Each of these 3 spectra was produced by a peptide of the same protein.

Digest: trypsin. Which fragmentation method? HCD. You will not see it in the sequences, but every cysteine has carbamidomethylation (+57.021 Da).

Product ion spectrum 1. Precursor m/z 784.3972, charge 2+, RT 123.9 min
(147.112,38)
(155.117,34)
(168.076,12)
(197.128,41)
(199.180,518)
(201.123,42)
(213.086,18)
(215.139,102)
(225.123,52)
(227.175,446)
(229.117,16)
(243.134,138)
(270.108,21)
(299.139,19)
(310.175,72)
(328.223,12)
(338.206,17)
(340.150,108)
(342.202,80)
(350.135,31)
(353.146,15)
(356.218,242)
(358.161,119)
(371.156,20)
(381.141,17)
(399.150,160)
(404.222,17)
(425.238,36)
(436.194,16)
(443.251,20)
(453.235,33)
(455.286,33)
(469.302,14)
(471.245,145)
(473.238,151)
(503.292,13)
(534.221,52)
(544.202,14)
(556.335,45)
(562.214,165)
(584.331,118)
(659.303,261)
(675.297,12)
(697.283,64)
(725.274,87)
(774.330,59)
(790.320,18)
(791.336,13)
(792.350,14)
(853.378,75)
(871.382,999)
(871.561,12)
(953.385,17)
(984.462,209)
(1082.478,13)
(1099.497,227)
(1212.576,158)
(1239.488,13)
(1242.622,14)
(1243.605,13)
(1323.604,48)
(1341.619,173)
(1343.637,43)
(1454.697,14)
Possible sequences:
#1 ILELDIPDGEYYK (prob. 99%)
Explained peaks: 147.11 [y1] | 310.18 [y2] | 473.24 [y3] | 659.30 [y5] | 774.33 [y6] | 871.38 [y7] | 436.19 [y7++] | 984.46 [y8] | 1099.50 [y9] | 1212.58 [y10] | 1341.62 [y11] | 1454.70 [y12] | 227.18 [b2] | 356.22 [b3] | 469.30 [b4] | 584.33 [b5] | 853.38 [y7-H2O] | 1323.60 [y11-H2O] | 338.21 [b3-H2O] | 199.18 [a2] | 328.22 [a3] | 556.34 [a5] | 201.12 [internal LD-CO] | 213.09 [internal PD] | 215.14 [internal LE-CO] | 225.12 [internal LE-H2O] | 229.12 [internal LD] | 243.13 [internal LE] | 270.11 [internal PDG] | 340.15 [internal ELD-H2O] | 342.20 [internal LDI] | 350.14 [internal GEY] | 358.16 [internal ELD] | 399.15 [internal PDGE] | 471.25 [internal LELD] | 562.21 [internal PDGEY] | 725.27 [internal PDGEYY]

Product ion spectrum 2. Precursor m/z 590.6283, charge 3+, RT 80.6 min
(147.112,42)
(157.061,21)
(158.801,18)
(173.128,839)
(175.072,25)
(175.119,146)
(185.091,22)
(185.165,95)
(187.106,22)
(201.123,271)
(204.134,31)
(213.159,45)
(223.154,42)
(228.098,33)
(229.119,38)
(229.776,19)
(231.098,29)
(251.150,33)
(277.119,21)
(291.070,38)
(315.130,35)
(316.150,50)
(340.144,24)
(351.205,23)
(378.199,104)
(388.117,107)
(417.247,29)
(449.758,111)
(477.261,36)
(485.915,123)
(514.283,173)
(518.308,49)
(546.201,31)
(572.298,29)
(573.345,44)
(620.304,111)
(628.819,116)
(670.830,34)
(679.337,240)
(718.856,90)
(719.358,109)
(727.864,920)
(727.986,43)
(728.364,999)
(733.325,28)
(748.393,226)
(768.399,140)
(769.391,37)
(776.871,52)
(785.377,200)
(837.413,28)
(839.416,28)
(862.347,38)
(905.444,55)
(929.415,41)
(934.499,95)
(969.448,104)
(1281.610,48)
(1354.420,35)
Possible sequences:
#1 SLDPTNDELPDRIER (prob. 99%)
Explained peaks: 175.12 [y1] | 417.25 [y3] | 573.35 [y4] | 449.76 [y7++] | 514.28 [y8++] | 628.82 [y10++] | 679.34 [y11++] | 727.86 [y12++] | 785.38 [y13++] | 201.12 [b2] | 316.15 [b3] | 768.40 [y6-NH3] | 620.30 [y10-NH3++] | 670.83 [y11-NH3++] | 718.86 [y12-H2O++] | 719.36 [y12-NH3++] | 776.87 [y13-NH3++] | 173.13 [a2] | 229.12 [internal LD] | 728.36 [y12++ M+1]

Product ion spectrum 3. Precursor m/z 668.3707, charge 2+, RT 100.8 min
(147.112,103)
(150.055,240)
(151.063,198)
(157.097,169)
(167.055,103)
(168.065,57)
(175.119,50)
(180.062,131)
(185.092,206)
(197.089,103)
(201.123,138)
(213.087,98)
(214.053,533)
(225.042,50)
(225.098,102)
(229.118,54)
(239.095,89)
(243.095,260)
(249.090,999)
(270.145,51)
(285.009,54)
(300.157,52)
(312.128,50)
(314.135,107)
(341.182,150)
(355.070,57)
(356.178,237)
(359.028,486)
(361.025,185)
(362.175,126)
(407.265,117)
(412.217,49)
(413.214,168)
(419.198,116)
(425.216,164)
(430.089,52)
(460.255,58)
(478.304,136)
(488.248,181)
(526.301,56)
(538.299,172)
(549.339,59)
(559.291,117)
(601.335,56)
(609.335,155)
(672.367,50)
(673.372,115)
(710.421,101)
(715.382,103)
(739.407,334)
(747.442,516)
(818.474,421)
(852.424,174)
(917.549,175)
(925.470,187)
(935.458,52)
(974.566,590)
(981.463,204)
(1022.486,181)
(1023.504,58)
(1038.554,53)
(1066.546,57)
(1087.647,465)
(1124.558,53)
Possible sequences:
#1 TM(ox)IGVAPTAAFIK (prob. 99%)
Explained peaks: 147.11 [y1] | 407.27 [y3] | 478.30 [y4] | 549.34 [y5] | 747.44 [y7] | 818.47 [y8] | 917.55 [y9] | 974.57 [y10] | 1087.65 [y11] | 249.09 [b2] | 362.18 [b3] | 419.20 [b4] | 609.34 [y12-NH3++] | 185.09 [b2-CH4SO] | 270.15 [internal APT] | 341.18 [internal APTA] | 488.25 [internal PTAAF] | 601.34 [internal PTAAFI]

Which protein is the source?
FHA domain-containing protein (B9G79_15955, A0A1Z3NBW1, Bdellovibrio bacteriovorus).

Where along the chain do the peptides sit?
TMIGVAPTAAFIK (133-145), SLDPTNDELPDRIER (595-609), ILELDIPDGEYYK (650-662).

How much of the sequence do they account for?
6% coverage, from 41 of 674 residues.